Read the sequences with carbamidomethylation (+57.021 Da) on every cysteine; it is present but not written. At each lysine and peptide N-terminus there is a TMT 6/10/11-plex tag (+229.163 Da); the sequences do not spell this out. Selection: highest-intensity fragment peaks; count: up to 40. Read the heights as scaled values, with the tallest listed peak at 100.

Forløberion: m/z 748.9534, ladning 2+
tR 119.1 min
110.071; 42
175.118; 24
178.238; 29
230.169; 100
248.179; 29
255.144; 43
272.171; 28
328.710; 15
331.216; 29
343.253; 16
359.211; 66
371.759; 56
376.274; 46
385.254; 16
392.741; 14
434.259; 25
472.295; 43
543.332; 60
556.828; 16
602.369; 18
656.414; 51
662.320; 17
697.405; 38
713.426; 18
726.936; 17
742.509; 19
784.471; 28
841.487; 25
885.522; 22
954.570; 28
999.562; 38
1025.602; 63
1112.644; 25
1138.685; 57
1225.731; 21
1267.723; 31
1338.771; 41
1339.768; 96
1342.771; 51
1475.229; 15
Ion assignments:
175.12: y1
272.17: y2
385.25: y3
713.43: y6
841.49: y7
954.57: y8
1025.60: y9
1138.69: y10
359.21: b1
472.30: b2
543.33: b3
656.41: b4
784.47: b5
885.52: b6
999.56: b7
1112.64: b8
1225.73: b9
255.14: y2-NH3
331.22: a1
230.17: cleaved tag
Peptide candidates: {"EIAIQTNLLPR": "confident"}
PTMs: only the fixed ones; Molecular formula: C64[13C]4H118N17[15N]O19; Calculated mass: 1495.8925 Da; Share of listed intensity explained: 55%; Cleavages seen: 10 of 10; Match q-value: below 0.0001; Protein's organism: Felis catus; Order taken from the database: none

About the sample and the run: The sample was taken from Felis catus. Recorded for this sample: material: kidney cortex. Enzymatic digestion was performed using trypsin. Spectra were acquired on Orbitrap Fusion Lumos.